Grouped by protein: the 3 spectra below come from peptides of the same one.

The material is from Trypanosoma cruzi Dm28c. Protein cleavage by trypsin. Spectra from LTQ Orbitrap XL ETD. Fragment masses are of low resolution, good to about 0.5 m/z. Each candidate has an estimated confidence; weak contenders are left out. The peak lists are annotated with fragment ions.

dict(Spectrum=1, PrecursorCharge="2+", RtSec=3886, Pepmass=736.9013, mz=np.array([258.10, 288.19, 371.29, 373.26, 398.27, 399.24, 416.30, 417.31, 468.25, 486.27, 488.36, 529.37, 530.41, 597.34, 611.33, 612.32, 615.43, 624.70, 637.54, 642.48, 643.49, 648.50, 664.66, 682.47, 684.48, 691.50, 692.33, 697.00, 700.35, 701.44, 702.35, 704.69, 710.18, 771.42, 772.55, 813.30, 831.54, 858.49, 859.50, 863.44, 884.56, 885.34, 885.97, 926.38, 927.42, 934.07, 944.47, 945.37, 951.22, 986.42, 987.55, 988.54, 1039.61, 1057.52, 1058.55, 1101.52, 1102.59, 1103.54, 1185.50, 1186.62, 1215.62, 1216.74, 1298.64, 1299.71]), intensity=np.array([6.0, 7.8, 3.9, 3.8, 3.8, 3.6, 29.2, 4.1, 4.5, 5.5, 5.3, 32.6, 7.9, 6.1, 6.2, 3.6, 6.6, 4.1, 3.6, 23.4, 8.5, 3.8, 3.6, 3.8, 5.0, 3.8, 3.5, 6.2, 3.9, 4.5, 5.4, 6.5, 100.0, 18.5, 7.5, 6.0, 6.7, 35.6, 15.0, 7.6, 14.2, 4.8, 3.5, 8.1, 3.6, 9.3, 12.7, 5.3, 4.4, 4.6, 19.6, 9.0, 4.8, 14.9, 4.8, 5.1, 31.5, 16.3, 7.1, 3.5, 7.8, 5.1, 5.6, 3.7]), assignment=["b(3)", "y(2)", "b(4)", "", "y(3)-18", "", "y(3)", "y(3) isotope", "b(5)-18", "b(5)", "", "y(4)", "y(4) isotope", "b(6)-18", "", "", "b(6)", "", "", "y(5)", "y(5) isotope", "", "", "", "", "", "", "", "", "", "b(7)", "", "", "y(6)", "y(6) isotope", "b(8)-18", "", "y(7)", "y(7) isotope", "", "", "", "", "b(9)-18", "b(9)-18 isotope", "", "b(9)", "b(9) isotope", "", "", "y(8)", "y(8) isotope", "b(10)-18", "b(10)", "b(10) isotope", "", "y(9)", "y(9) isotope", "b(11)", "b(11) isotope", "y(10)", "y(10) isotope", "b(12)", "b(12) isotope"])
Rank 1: SGLLDESELLQLR
Estimated confidence: almost certain, 99%
Lower-ranked matches: none found

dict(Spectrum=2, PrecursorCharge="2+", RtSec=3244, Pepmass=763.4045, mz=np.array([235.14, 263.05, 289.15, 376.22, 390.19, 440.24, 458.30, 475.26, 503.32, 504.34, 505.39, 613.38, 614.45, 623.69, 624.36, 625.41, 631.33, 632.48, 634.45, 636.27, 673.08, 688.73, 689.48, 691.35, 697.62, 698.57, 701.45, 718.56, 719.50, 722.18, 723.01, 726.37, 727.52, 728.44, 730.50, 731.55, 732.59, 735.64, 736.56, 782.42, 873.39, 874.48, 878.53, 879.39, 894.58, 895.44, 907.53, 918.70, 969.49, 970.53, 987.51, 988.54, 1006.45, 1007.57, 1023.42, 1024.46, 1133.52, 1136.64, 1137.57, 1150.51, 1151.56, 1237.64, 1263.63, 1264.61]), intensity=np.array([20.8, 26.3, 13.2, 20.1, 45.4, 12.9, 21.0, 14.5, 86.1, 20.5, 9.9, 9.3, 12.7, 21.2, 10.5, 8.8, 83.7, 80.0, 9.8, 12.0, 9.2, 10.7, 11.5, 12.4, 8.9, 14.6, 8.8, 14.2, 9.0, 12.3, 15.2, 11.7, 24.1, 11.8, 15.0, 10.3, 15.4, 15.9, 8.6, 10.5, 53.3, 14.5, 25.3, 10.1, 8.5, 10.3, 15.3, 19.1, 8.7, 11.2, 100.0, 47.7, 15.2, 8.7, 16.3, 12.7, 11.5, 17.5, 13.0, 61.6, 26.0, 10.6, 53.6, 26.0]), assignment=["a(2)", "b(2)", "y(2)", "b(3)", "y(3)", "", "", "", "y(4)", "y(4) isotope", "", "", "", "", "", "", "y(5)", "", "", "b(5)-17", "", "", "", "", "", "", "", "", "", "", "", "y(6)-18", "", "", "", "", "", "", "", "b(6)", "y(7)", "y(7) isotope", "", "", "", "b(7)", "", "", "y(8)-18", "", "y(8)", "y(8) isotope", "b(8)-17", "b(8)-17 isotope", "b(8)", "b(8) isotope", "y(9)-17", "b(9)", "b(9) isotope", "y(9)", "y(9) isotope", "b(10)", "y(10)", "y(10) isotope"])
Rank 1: YVLYNELQLTNR
Estimated confidence: almost certain, 99%
Lower-ranked matches: none found

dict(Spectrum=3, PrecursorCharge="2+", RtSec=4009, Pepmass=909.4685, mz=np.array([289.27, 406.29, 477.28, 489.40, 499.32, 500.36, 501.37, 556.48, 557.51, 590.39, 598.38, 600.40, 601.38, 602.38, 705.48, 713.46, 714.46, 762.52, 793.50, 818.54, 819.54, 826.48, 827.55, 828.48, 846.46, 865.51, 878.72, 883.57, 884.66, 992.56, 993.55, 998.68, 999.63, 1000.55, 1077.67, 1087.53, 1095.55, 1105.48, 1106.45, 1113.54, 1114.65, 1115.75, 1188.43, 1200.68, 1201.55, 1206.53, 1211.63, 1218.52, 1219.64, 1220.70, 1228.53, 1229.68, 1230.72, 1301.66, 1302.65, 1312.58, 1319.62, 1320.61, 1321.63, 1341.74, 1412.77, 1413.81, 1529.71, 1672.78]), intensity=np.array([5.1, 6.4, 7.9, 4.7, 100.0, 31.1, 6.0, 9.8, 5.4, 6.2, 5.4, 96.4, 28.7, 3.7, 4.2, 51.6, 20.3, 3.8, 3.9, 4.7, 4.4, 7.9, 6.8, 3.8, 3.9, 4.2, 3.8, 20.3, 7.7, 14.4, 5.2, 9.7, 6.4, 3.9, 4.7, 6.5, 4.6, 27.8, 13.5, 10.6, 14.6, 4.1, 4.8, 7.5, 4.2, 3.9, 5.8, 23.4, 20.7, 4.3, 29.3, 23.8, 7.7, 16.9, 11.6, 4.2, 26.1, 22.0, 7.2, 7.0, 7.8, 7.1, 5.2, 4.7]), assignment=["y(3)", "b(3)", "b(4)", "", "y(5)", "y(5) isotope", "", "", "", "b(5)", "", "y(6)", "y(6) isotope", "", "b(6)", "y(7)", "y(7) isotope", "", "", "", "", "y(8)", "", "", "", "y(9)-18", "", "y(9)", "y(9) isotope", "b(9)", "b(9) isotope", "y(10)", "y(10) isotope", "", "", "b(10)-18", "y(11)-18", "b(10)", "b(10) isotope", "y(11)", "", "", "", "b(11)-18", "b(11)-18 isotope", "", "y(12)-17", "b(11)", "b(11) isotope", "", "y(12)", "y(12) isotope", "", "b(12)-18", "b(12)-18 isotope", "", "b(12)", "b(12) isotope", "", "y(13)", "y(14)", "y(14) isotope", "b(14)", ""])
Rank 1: YLEALDDDGLLTPLGGR
Estimated confidence: almost certain, 99%
Lower-ranked matches: none found

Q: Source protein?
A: RNA helicase (TCDM_04813, V5BPV3).

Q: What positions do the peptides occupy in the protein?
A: SGLLDESELLQLR (179-191), YLEALDDDGLLTPLGGR (795-811), YVLYNELQLTNR (983-994).

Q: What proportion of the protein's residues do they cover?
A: 42 of 1055 residues covered (4%).